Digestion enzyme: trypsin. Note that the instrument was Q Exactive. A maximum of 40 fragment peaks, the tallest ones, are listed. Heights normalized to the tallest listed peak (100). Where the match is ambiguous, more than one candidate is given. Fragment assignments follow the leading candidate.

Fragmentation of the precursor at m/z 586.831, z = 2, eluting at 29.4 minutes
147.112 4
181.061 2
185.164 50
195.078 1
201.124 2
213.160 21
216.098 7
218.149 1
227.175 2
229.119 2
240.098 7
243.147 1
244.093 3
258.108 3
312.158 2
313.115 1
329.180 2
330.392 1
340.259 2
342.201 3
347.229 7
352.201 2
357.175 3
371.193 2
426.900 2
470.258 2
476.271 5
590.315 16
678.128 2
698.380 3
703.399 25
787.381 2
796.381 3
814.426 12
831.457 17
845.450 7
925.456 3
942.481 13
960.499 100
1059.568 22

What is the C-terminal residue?
It is lysine (K).

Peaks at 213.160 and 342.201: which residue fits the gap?
They sit 129.041 apart, and that matches glutamate (E) (residue mass 129.043).

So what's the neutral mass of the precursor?
Neutral mass = 2 × (m/z − 1.00728) = 1171.647 Da.

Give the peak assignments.
147.112 = y1 +K, 347.229 = y3 +SL, 476.271 = y4 +E, 590.315 = y5 +N, 703.399 = y6 +L, 352.201 = y6++, 831.457 = y7 +Q, 960.499 = y8 +E, 1059.568 = y9 +V, 213.160 = b2 +IV, 342.201 = b3 +E, 470.258 = b4 +Q, 814.426 = y7-NH3, 942.481 = y8-H2O, 185.164 = a2, 201.124 = int(SL), 216.098 = int(NE-CO), 229.119 = int(VE), 240.098 = int(EQ-H2O), 244.093 = int(NE), 258.108 = int(EQ), 357.175 = int(VEQ), 371.193 = int(EQL)

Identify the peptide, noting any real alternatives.
IVEQLNESLK
P(correct): 99%

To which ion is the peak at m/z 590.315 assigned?
m/z 590.315 is assigned as y5, that is, the last 5 residues (NESLK), charge 1+.

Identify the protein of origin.
Kinetochore protein NUF2 homolog (NUF2, Q8RXJ0), residues 340 to 349 (shared; other genes: 2).